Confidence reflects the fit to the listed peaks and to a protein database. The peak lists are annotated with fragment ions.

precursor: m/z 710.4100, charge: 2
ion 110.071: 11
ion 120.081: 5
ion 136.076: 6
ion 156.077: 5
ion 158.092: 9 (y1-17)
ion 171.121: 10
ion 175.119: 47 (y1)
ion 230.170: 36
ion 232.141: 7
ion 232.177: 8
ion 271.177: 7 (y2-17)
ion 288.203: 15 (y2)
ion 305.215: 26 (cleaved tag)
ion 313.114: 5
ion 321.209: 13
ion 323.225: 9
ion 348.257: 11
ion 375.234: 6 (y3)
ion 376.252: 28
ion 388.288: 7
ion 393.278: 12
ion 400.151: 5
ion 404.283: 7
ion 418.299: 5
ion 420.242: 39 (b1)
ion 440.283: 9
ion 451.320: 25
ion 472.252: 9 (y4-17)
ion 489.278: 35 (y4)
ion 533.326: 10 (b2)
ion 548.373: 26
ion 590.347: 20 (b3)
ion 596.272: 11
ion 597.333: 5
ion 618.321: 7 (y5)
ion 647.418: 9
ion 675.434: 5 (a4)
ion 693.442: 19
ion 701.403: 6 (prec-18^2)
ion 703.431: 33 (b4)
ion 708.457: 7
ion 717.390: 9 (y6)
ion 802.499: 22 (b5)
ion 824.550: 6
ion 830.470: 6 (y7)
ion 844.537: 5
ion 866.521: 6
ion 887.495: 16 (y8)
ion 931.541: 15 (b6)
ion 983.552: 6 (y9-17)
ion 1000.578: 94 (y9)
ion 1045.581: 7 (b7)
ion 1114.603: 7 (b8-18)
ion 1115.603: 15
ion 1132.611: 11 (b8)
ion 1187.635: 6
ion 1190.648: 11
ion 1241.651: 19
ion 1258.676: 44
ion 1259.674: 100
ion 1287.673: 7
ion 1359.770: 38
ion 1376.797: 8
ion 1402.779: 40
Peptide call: [+304.2071]-DLGLVENSIR - very strong
Formula: C55[13C]7H107N15[15N]2O20
Calculated monoisotopic mass: 1418.8054 Da
Precursor mass error: +0.0 ppm
Explained intensity: 43%
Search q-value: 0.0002
Source protein: NFX1-type zinc finger-containing protein 1 (Znfx1, Q8R151)
Location: 1690-1699
Protein's organism: Mus musculus
Measured neutral mass: 1418.805 Da

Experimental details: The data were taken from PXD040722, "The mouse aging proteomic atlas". Organism of origin: Mus musculus. Recorded for this sample: strain: C57BL/6J; genotype: wild type; mixed in run: ages 6, 15, 24 and 30 months. The peptides come from proteins digested with trypsin. Mass spectrometer: Orbitrap Fusion Lumos.